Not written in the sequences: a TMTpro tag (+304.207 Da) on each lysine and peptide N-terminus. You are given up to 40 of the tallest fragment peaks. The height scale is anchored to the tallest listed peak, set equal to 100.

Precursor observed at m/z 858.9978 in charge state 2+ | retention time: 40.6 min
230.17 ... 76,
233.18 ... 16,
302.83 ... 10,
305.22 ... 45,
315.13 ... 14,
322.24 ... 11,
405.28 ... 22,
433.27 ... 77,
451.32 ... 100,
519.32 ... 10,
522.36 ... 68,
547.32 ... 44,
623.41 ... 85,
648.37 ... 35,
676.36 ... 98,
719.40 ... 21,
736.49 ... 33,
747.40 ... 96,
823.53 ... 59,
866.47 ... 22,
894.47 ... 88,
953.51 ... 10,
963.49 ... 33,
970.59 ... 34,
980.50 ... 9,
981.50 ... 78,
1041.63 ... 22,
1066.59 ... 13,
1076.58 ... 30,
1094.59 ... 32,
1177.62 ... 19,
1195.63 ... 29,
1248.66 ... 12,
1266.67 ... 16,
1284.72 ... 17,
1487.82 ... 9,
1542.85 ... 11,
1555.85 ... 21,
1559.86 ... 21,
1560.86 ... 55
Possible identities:
1. QNEAFSLTAK (99%)
PTMs: only the fixed ones
Calculated monoisotopic mass: 1715.9703 Da
Intensity explained: 84%
Cleavages seen: 9 of 9
Organism: Mus musculus
Residues whose order the peaks leave open: none
Labelled peaks: 451.32 = y1 | 676.36 = b3 | 747.40 = b4 | 894.47 = b5 | 623.41 = y3 | 981.50 = b6 | 433.27 = b1 | 522.36 = y2 | 823.53 = y5 | 305.22 = intact tag | 547.32 = b2 | 648.37 = a3 | 970.59 = y6 | 736.49 = y4 | 963.49 = b6-H2O | 1094.59 = b7 | 1076.58 = b7-H2O | 1195.63 = b8 | 1041.63 = y7 | 405.28 = a1 | 866.47 = a5 | 719.40 = a4 | 1177.62 = b8-H2O | 1284.72 = y9 | 1266.67 = b9 | 315.13 = int. NEA | 1066.59 = a7 | 1248.66 = b9-H2O | 953.51 = a6 | 519.32 = a2

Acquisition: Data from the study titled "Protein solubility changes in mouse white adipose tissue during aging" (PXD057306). Organism: Mus musculus. Sample conditions: run type: fraction series; material: white adipose tissue; fraction: basic pH reverse phase fraction 34. Peptides were produced with trypsin as the protease. Instrument = Q Exactive HF; fragmentation = HCD.